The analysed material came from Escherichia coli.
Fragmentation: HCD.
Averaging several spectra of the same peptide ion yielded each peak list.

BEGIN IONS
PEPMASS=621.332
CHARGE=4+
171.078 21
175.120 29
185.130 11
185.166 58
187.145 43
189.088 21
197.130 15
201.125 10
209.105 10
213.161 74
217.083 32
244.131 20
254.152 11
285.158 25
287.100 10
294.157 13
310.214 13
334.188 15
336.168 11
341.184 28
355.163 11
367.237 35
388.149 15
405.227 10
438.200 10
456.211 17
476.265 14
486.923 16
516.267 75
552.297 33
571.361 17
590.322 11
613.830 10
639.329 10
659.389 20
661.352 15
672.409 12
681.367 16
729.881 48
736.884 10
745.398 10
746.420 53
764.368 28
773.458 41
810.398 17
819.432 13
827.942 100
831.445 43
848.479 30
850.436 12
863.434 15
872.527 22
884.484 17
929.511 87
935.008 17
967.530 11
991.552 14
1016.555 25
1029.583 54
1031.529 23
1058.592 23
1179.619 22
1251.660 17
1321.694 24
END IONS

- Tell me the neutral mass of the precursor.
  Taking the proton mass 1.00728 off the m/z and then multiplying by 4 gives 2481.299 Da.

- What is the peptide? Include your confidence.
  TDNGLLTIPVHAAYGNVSNEIKR
Certainty: very high, 99%
Next best: none found

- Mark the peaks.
  827.942 = y15++; 746.420 = y6; 729.881 = y13++; 552.297 = y15+++; 217.083 = b2; 175.120 = y1; 285.158 = internal NGL; 1016.555 = y9; 1321.694 = y12; 1179.619 = y10; 189.088 = a2; 659.389 = y5; 884.484 = y16++; 935.008 = y17++; 486.923 = y13+++; 334.188 = internal PVH; 661.352 = y12++; 388.149 = b4; 991.552 = y18++; 476.265 = internal PVHAA; 310.214 = internal IPV; 639.329 = internal PVHAAY; 405.227 = internal PVHA; 287.100 = internal DNG

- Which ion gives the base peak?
  The ion at m/z 827.942 is y15++, corresponding to the last 15 residues (PVHAAYGNVSNEIKR), charge 2+.